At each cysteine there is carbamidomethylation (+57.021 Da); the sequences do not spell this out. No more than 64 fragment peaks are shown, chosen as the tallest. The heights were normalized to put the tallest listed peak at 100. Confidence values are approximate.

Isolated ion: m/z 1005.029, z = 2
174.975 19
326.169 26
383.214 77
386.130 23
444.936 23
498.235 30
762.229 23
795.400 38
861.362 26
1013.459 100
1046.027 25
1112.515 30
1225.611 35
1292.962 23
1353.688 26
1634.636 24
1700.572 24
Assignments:
m/z 383.214: y3 +HAR
m/z 498.235: y4 +D
m/z 1013.459: y9
m/z 1112.515: y10 +V
m/z 1225.611: y11 +L
m/z 1353.688: y12 +K
Top candidate: LATELAGKLVGESLEDHAR
Match probability: 90%
Mods: none; Explained intensity: 52%; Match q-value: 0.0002; Protein match: ATP synthase subunit b (atpF, Q9K4D7); Species: Streptomyces coelicolor; Precursor neutral mass: 2008.043 Da; Residues whose order the peaks leave open: L1-G7, G11-E15, H17-R19

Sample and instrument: This one is from Streptomyces coelicolor A3(2). The peptides come from proteins digested with trypsin. Instrument: Q Exactive, HCD.